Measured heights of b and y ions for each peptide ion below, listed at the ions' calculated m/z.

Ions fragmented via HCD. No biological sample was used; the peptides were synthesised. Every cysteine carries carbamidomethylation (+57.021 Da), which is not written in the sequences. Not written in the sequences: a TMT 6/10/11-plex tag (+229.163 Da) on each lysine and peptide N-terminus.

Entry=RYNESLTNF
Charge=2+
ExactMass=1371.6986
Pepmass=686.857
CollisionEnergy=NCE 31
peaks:
166.086/0.091 y1;
280.129/0.182 y2;
381.177/0.045 y3;
386.271/0.045 b1;
396.714/0.136 b4^2;
440.230/0.227 b5^2;
496.772/0.273 b6^2;
547.296/0.545 b7^2;
604.317/1.000 b8^2;
663.378/0.045 b3;
792.420/0.091 b4;
879.452/0.227 b5;
992.536/0.318 b6;
1093.584/0.227 b7;
1207.627/0.091 b8
//

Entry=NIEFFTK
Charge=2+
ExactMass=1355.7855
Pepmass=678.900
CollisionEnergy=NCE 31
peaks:
344.213/0.600 b1;
376.276/0.340 y1;
457.297/0.450 b2;
477.323/0.370 y2;
586.340/1.000 b3;
624.392/0.530 y3;
733.408/0.440 b4;
771.460/0.830 y4;
880.477/0.420 b5;
900.503/0.870 y5;
981.524/0.290 b6;
1013.587/0.530 y6
//

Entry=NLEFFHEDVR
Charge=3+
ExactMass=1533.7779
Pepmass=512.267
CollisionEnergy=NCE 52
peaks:
175.119/0.477 y1;
274.187/0.989 y2;
328.162/0.023 y5^2;
344.213/1.000 b1;
389.214/0.057 y3;
457.297/0.443 b2;
518.257/0.057 y4;
586.340/0.432 b3;
655.316/0.034 y5;
733.408/0.045 b4
//

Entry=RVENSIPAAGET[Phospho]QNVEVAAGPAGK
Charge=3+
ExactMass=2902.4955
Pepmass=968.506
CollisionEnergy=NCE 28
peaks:
301.197/0.150 y4^2;
329.708/0.040 y5^2;
364.716/0.010 b4^2;
365.226/0.020 y6^2;
376.276/0.120 y1;
386.271/0.040 b1;
400.745/0.010 y7^2;
408.232/0.030 b5^2;
433.297/0.200 y2;
464.774/0.060 b6^2;
485.340/0.020 b2;
504.334/0.060 y3;
513.301/0.030 b7^2;
548.819/0.090 b8^2;
584.338/0.070 b9^2;
601.387/0.700 y4;
612.849/0.030 b10^2;
614.382/0.050 b3;
658.409/1.000 y5;
677.370/0.100 b11^2;
728.425/0.060 b4;
729.446/0.630 y6;
775.893/0.030 y13^2;
800.483/0.660 y7;
815.457/0.060 b5;
888.928/0.160 b14^2;
899.551/0.290 y8;
928.541/0.610 b6;
938.462/0.210 b15^2;
988.488/0.120 y18^2;
1002.983/0.300 b16^2;
1028.594/0.300 y9;
1052.517/0.200 b17^2;
1088.036/0.160 b18^2;
1088.546/0.170 y20^2;
1096.631/0.070 b8;
1123.554/0.120 b19^2;
1127.662/0.070 y10;
1152.065/0.080 b20^2;
1167.668/0.080 b9;
1224.690/0.030 b10;
1241.705/0.040 y11;
1353.732/0.060 b11;
1369.764/0.030 y12
//

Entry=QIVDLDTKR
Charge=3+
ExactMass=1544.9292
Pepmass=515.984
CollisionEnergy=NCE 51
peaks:
175.119/0.600 y1;
266.692/0.020 y2^2;
317.216/0.150 y3^2;
358.229/1.000 b1;
431.271/0.050 y5^2;
471.313/0.350 b2;
532.377/0.020 y2;
570.381/0.080 b3;
633.424/0.060 y3;
685.408/0.220 b4;
686.416/0.090 b8^2;
748.451/0.020 y4;
861.536/0.040 y5;
913.519/0.040 b6;
976.562/0.030 y6;
1014.567/0.020 b7;
1075.631/0.020 y7
//

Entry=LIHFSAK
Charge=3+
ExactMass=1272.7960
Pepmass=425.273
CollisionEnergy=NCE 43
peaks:
297.202/0.070 b3^2;
343.254/1.000 b1;
376.276/0.230 y1;
447.313/0.210 y2;
456.338/0.820 b2;
534.345/0.310 y3;
593.397/0.090 b3;
681.413/0.070 y4
//

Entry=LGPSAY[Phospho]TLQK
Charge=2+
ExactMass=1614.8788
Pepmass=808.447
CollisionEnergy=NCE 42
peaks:
343.254/1.000 b1;
376.276/0.800 y1;
400.276/0.580 b2;
497.328/0.030 b3;
504.334/0.360 y2;
584.361/0.140 b4;
617.418/0.180 y3;
655.398/0.170 b5;
718.466/0.150 y4;
898.427/0.060 b6;
961.496/0.040 y5;
999.475/0.040 b7;
1112.559/0.030 b8;
1119.565/0.030 y7;
1216.618/0.020 y8;
1240.618/0.030 b9;
1273.639/0.040 y9
//

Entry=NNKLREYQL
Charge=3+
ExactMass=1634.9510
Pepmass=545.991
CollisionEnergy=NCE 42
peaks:
132.102/0.226 y1;
260.160/0.060 y2;
344.213/0.333 b1;
408.261/1.000 b3^2;
458.256/0.155 b2;
464.803/0.500 b4^2;
542.853/0.048 b5^2;
589.858/0.060 y7^2;
607.375/0.048 b6^2;
646.880/0.048 y8^2;
688.906/0.119 b7^2;
708.367/0.083 y5;
752.935/0.036 b8^2;
821.452/0.048 y6
//

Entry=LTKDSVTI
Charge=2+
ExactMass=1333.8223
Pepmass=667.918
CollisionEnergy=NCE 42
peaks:
132.102/0.030 y1;
233.150/0.080 y2;
343.254/0.250 b1;
444.302/0.110 b2;
458.797/1.000 b4^2;
502.313/0.470 b5^2;
551.847/0.160 b6^2;
602.371/0.080 b7^2;
891.535/0.030 y6;
916.587/0.060 b4;
992.583/0.070 y7;
1003.619/0.030 b5
//